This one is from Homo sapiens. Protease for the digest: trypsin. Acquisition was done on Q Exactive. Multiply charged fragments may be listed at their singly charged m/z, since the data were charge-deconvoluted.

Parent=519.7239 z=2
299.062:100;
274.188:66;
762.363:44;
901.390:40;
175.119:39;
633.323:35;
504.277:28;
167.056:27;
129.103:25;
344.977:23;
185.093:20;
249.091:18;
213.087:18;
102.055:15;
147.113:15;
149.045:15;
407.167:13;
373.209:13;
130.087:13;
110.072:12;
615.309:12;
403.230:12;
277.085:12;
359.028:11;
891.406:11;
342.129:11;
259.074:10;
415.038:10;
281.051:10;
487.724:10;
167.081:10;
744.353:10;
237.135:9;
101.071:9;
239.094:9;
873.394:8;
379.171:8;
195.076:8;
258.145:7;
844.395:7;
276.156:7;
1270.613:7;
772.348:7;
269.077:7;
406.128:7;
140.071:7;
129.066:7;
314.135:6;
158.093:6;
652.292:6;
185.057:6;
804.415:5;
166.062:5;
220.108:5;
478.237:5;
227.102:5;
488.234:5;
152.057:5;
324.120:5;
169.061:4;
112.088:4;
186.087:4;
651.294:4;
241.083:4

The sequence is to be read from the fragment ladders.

Precursor neutral mass is 1037.433 Da (m/z 519.7239, charge state 2+).

y-ion ladder, read starting at the C-terminus, from H2O plus a proton (19.018):
y1 175.119: +156.101 = R
y2 274.188: +99.069 = V
y3 403.230: +129.042 = E
y4 504.277: +101.047 = T
y5 633.323: +129.046 = E
y6 762.363: +129.040 = E
y7 891.406: +129.043 = E
Whole peptide (MH+) minus the last y ion: 147.03 = M(+15.99)

The b-ion series, read from the N-terminus, with a start of 1.007 (one proton):
b2 277.085: +276.078 = a gap consistent with E + M(+15.99)
b3 406.128: +129.043 = E

The peptide M(ox)EEETEVR is the match, with a theoretical mass of 1037.434 Da.

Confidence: 0.99
Peak annotations: y1 = 175.119, y2 = 274.188, y3 = 403.230, y4 = 504.277, y5 = 633.323, y6 = 762.363, y7 = 891.406, b2 = 277.085, b3 = 406.128, y1-NH3 = 158.093, y5-H2O = 615.309, y6-H2O = 744.353, y7-H2O = 873.394, b2-CH4SO = 213.087, b2-H2O = 259.074, b3-CH4SO = 342.129, a2 = 249.091, precursor-CH4SO++ = 487.724, E immonium = 102.055, R-NH3 immonium = 112.088